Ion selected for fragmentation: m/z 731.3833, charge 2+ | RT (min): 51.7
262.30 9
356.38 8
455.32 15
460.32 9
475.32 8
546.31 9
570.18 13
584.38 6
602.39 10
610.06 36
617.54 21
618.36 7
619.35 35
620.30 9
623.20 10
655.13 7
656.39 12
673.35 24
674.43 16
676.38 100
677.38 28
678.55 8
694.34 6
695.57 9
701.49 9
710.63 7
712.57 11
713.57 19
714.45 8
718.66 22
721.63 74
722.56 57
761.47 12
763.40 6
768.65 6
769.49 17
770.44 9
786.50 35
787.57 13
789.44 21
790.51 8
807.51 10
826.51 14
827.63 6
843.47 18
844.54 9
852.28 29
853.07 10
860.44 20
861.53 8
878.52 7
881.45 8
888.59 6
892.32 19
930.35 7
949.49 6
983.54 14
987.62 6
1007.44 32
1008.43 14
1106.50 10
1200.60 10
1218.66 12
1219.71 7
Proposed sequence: NLQVFAIGPQC[Carbamidomethyl]SK
P(correct): 99%
Modifications: carbamidomethylation on C11
Monoisotopic mass: 1460.7446 Da
Precursor mass error: +5.1 ppm
Matched intensity: 47%
Bond coverage: 6 of 12
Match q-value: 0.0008
Protein match: C-X-C motif chemokine 5 (CXCL5, P42830)
Species: Homo sapiens
Precursor neutral mass: 1460.752 Da
Specificity: one end was not made by the enzyme
Annotation:
262.30 9 n/a
356.38 8 b3
455.32 15 b4
460.32 9 n/a
475.32 8 n/a
546.31 9 n/a
570.18 13 n/a
584.38 6 b5-H2O
602.39 10 b5
610.06 36 n/a
617.54 21 n/a
618.36 7 n/a
619.35 35 y5
620.30 9 y5 M+1
623.20 10 n/a
655.13 7 n/a
656.39 12 b6-NH3
673.35 24 b6
674.43 16 n/a
676.38 100 y6
677.38 28 y6 M+1
678.55 8 n/a
694.34 6 n/a
695.57 9 n/a
701.49 9 n/a
710.63 7 n/a
712.57 11 n/a
713.57 19 n/a
714.45 8 n/a
718.66 22 n/a
721.63 74 n/a
722.56 57 n/a
761.47 12 n/a
763.40 6 n/a
768.65 6 n/a
769.49 17 b7-NH3
770.44 9 b7-NH3 M+1
786.50 35 b7
787.57 13 b7 M+1
789.44 21 y7
790.51 8 y7 M+1
807.51 10 n/a
826.51 14 b8-NH3
827.63 6 b8-NH3 M+1
843.47 18 b8
844.54 9 b8 M+1
852.28 29 n/a
853.07 10 n/a
860.44 20 y8
861.53 8 y8 M+1
878.52 7 n/a
881.45 8 n/a
888.59 6 n/a
892.32 19 n/a
930.35 7 n/a
949.49 6 n/a
983.54 14 n/a
987.62 6 n/a
1007.44 32 y9
1008.43 14 y9 M+1
1106.50 10 y10
1200.60 10 n/a
1218.66 12 n/a
1219.71 7 n/a

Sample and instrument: Sample origin: Homo sapiens. The sample was digested using trypsin. The measurements used LTQ Orbitrap Velos as the mass spectrometer and CID for fragmentation. MS2 resolution: low (0.5 m/z tolerance).